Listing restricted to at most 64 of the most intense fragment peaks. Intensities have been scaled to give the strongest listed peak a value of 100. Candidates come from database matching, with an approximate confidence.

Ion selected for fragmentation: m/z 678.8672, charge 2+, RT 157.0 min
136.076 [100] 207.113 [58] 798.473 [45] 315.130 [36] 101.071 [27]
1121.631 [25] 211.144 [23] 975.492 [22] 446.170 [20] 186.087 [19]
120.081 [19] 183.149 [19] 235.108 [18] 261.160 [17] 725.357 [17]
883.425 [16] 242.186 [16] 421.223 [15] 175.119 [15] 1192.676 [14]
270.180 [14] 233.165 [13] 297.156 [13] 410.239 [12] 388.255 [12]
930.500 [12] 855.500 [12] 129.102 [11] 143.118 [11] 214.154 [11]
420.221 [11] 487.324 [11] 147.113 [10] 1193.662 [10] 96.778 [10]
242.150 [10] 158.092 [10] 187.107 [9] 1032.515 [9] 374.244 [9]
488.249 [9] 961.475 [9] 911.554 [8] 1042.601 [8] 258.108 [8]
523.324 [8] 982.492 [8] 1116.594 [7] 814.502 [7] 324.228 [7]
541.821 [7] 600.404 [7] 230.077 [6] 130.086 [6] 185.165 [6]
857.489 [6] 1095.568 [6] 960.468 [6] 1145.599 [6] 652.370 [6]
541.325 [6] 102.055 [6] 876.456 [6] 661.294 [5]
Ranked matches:
  [Carbamidomethyl]-AGEMLPQALLEK: unlikely
Observed mass: 1355.720 Da
Ions assigned: 798.47 [y7], 315.13 [b3], 101.07 [a1], 446.17 [b4], 186.09 [b2], 297.16 [internal-PQA], 410.24 [internal-LPQA], 129.10 [y1-H2O], 147.11 [y1], 158.09 [a2], 911.55 [y8], 1042.60 [y9], 523.32 [internal-PQALL], 130.09 [y1-NH3], 652.37 [internal-PQALLE], 102.06 [imm. E]

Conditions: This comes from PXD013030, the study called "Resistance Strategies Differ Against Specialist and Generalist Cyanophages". Experimental condition: organism: Synechococcus; treatment: cyanophage infection. Enzyme: trypsin. MS/MS on Q Exactive, fragmentation by HCD.